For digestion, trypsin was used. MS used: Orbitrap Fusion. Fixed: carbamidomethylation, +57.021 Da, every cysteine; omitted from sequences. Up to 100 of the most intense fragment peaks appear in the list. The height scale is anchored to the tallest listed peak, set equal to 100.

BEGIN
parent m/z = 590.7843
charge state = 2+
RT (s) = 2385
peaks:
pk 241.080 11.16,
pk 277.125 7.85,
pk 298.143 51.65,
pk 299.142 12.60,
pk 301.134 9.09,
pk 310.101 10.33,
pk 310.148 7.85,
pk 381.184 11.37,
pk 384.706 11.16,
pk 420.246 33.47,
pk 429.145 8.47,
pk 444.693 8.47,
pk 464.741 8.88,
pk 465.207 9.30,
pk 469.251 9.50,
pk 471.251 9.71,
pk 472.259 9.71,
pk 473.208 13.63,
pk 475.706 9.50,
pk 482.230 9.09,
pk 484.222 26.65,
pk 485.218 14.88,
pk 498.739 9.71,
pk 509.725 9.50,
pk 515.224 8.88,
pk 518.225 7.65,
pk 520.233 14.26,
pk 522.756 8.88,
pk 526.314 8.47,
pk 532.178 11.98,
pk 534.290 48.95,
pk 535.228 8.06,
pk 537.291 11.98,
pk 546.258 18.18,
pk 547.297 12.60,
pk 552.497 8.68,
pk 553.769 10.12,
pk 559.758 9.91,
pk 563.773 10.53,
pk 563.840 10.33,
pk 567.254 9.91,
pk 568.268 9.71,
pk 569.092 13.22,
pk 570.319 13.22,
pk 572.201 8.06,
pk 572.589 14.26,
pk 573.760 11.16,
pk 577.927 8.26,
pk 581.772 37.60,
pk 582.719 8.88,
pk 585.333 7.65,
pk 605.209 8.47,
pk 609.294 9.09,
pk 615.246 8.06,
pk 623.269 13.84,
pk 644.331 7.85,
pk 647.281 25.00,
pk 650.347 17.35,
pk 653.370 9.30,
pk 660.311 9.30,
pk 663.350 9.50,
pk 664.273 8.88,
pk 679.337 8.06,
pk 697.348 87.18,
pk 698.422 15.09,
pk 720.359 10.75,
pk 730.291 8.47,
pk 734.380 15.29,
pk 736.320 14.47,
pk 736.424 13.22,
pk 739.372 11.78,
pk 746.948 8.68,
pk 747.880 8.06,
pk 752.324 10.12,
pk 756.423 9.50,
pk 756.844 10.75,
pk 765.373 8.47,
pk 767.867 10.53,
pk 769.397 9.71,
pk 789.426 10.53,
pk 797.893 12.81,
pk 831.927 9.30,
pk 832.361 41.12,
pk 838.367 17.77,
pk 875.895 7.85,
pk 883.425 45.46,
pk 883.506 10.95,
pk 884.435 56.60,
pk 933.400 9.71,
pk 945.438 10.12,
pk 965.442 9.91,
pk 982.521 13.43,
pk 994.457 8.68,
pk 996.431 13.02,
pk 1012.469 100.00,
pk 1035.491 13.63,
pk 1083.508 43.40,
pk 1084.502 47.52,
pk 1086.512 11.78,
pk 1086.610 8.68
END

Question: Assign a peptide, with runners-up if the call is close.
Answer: PAEWYNATTK [99%]

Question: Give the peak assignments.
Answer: 420.246 y4; 534.290 y5; 697.348 y6; 883.425 y7; 1012.469 y8; 1083.508 y9; 298.143 b3; 484.222 b4; 647.281 b5; 832.361 b7; 933.400 b8; 679.337 y6-18; 994.457 y8-18; 581.772 parent-18^2; 535.228 int WYNA; 1084.502 y9 13C

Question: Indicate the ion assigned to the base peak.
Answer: The peak at m/z 1012.469 is the ion y8, which here means the last 8 residues (EWYNATTK), charge 1+.